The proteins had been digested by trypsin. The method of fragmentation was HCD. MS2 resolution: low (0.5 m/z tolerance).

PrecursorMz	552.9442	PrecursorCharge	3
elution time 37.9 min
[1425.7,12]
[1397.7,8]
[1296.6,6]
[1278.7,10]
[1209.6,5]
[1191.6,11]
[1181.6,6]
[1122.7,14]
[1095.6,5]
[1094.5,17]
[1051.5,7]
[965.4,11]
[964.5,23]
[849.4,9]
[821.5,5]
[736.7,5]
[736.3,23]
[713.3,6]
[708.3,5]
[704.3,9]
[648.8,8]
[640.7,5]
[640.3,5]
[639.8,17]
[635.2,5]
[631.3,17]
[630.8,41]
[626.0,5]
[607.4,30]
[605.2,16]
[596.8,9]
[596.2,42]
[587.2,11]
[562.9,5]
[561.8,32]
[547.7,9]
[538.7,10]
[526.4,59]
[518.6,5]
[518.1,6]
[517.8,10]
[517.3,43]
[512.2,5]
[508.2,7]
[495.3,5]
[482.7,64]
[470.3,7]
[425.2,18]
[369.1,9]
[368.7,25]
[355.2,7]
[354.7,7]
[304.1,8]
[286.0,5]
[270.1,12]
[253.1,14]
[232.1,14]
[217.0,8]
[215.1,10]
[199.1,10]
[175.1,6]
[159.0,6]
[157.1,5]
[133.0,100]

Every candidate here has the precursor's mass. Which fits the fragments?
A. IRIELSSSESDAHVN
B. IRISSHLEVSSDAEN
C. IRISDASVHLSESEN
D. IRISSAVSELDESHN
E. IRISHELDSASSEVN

E fits best.

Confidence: high, 99%
Peak assignments:
* 133.0 = y1
* 215.1 = y2-17
* 232.1 = y2
* 253.1 = b2-17
* 270.1 = b2
* 304.1 = b5^2+
* 355.2 = a3
* 368.7 = b6^2+
* 425.2 = b7^2+
* 470.3 = b4
* 482.7 = b8^2+
* 517.3 = b9-18^2+ or y5-18
* 526.4 = b9^2+
* 561.8 = b10^2+
* 596.2 = b11-18^2+
* 605.2 = b11^2+
* 607.4 = b5
* 639.8 = b12-18^2+
* 648.8 = b12^2+
* 704.3 = b13-18^2+
* 708.3 = a6
* 713.3 = b13^2+
* 736.3 = b6
* 849.4 = b7
* 964.5 = b8
* 965.4 = b8 13C
* 1051.5 = b9
* 1122.7 = b10
* 1191.6 = b11-18
* 1209.6 = b11
* 1278.7 = b12-18
* 1296.6 = b12
* 1397.7 = a13
* 1425.7 = b13